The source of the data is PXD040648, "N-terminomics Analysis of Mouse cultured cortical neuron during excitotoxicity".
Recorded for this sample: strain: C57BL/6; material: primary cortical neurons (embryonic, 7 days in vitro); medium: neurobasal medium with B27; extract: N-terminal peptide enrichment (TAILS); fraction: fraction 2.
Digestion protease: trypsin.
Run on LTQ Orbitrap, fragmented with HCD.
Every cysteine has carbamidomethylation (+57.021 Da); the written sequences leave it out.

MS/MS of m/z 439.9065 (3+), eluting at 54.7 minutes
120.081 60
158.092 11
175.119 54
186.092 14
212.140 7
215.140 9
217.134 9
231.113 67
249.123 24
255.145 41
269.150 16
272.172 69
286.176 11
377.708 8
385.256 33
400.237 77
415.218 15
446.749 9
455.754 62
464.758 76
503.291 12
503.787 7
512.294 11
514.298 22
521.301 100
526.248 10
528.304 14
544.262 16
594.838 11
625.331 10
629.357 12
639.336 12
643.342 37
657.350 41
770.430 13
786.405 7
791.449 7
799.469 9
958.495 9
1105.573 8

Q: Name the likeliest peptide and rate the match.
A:
#1 EFLEK[Dimethyl]EELPR - probable

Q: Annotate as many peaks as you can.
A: imm F (120.081); y1-NH3 (158.092); y1 (175.119); a2 (249.123); y2-NH3 (255.145); y2 (272.172); int(EK[Dimethyl]) (286.176); y3 (385.256); y6 2+ (400.237); int(EK[Dimethyl]E) (415.218); y7-H2O 2+ (455.754); y7 2+ (464.758); y8-H2O 2+ (512.294); y4 (514.298); y8 2+ (521.301); int(LEK[Dimethyl]E) (528.304); int(EK[Dimethyl]EE) (544.262); y9 2+ (594.838); y5-H2O (625.331); y5 (643.342); b6-H2O (786.405); y6 (799.469)

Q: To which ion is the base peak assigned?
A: The signal at m/z 521.301 corresponds to y8 2+, namely the last 8 residues (LEKEELPR), charge 2+.

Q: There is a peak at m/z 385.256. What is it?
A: That's y3 at m/z 385.256, in other words the last 3 residues (LPR), charge 1+.